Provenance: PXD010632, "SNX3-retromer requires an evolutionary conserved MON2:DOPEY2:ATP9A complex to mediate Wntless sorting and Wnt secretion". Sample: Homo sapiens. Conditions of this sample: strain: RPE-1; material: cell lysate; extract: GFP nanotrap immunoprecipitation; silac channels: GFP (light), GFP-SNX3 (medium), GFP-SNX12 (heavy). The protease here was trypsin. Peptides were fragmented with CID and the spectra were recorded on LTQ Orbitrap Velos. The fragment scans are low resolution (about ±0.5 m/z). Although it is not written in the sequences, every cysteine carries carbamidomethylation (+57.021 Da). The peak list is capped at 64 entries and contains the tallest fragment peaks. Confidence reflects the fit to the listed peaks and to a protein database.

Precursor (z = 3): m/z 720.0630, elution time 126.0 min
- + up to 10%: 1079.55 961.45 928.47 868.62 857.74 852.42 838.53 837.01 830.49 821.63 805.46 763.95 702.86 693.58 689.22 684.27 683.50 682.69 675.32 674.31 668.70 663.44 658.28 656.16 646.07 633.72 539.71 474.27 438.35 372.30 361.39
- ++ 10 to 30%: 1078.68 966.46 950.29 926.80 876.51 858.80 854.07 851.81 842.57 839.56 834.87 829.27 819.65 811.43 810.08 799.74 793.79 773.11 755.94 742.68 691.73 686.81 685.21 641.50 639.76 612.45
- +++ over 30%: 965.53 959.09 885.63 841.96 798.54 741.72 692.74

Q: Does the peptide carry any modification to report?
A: Yes. Mods: a heavy SILAC label on K12, oxidation on M14, a heavy SILAC label on K16 and a heavy SILAC label on K18.

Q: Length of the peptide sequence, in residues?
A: A total of 18 residues.

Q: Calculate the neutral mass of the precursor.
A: 2157.167 Da, the result of (m/z minus 1.00728) times 3.

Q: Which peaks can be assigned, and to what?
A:
y_3	438.35
y_6	829.27
y_7	965.53
y_8	1078.68
y_12++	741.72
y_13++	798.54
y_14++	841.96
y_15++	885.63
y_16++	959.09
y_6-H2O	811.43
b_3-NH3	372.30
b_6-H2O	658.28
b_7-H2O	805.46
y_7 isotope	966.46
y_8 isotope	1079.55

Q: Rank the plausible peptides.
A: QLFSSLFSGILK[+8.0142]EM[+15.9949]DK[+8.0142]FK[+8.0142]
Confidence: 0.99

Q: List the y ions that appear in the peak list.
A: y3, y6, y7, y8, y12, y13, y14, y15 and y16.

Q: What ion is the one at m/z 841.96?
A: m/z 841.96 corresponds to y_14++, i.e. the last 14 residues (SLFSGILKEMDKFK), charge 2+.

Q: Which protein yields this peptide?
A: DNA-dependent protein kinase catalytic subunit (PRKDC, P78527), residues 2807 to 2824.